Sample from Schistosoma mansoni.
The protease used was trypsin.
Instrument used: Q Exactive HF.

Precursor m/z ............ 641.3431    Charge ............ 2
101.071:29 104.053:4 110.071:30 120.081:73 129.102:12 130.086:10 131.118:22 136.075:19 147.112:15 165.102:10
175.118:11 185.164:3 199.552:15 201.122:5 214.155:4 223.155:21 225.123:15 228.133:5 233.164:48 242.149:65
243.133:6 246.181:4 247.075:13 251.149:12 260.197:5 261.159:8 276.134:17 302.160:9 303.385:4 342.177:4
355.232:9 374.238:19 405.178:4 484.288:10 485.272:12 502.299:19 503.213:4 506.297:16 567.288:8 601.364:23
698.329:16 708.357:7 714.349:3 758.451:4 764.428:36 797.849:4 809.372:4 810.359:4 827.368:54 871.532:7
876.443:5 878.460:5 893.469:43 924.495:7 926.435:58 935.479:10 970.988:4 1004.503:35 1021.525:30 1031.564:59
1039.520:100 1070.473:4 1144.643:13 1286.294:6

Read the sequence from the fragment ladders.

The 2+ precursor ion, m/z 641.3431, has neutral mass 1280.672 Da.

Series: y; read from: C-terminus; start: water plus a proton (19.018):
y1 147.112: +128.094 = K
y2 260.197: +113.085 = L/I
y3 374.238: +114.041 = N
y4 502.299: +128.061 = Q
y5 601.364: +99.065 = V
y6 764.428: +163.064 = Y
y7 893.469: +129.041 = E
y8 1021.525: +128.056 = Q
Remainder from the last y ion to MH+: 260.15 = tentatively F + L/I, order unknown

Putting the steps together: <260.15>QEYVQNLK. This is not a full sequence. L = Leu or Ile.

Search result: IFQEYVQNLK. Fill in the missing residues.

- IF: calculated 260.152, observed 260.15
Whole peptide: calculated 1280.676 Da, measured 1280.672.

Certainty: 99%
Annotated peaks: Q immonium (101.07), F immonium (120.08), y1-H2O (129.10), y1-NH3 (130.09), Y immonium (136.08), y1 (147.11), a2 (233.16), y2 (260.20), b2 (261.16), int VQN (342.18), y3 (374.24), int FQE (405.18), y4-H2O (484.29), y4-NH3 (485.27), y4 (502.30), y5 (601.36), y6 (764.43), y7-NH3 (876.44), y7 (893.47), y8 (1021.53)
Probably co-isolated: MDVGGLSDPYVK/2 at m/z 640.81, with y2 (246.18), b2 (247.08), y4 (506.30), y6 (708.36), y8 (878.46), y9 (935.48)